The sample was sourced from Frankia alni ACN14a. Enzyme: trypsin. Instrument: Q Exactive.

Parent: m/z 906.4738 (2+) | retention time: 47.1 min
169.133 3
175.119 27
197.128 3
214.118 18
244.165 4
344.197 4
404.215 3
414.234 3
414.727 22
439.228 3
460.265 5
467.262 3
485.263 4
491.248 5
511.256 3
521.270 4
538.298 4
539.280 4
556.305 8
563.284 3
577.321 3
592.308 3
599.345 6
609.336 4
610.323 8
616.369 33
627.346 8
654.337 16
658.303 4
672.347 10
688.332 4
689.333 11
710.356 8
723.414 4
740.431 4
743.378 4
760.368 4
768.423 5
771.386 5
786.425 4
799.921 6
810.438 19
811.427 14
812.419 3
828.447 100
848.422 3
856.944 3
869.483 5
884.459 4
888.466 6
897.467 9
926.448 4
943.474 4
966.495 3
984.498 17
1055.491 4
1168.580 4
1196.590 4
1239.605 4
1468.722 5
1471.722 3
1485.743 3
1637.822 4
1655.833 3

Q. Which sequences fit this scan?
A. VNIGTAALEDPDWVRR
Certainty: 99%

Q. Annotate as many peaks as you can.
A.
- y1, 175.119
- b2, 214.118
- b5-H2O, 467.262
- b6-H2O, 538.298
- b6-NH3, 539.280
- b6, 556.305
- y4-NH3, 599.345
- b7-H2O, 609.336
- b7-NH3, 610.323
- y4, 616.369
- b7, 627.346
- internal-PDWVR, 654.337
- b8, 740.431
- y13(2+), 743.378
- y14(2+), 799.921
- y6-H2O, 810.438
- y6-NH3, 811.427
- y6, 828.447
- y15-NH3(2+), 848.422
- y15(2+), 856.944
- b9, 869.483
- p-H2O(2+), 897.467
- y7-NH3, 926.448
- y7, 943.474
- b10-H2O, 966.495
- b10, 984.498
- y8-NH3, 1055.491
- y9-NH3, 1168.580
- b12, 1196.590
- y10-NH3, 1239.605
- y13-NH3, 1468.722
- y13, 1485.743
- b15, 1637.822

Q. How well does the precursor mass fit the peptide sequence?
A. Calc. m/z 906.4736, error +0.2 ppm.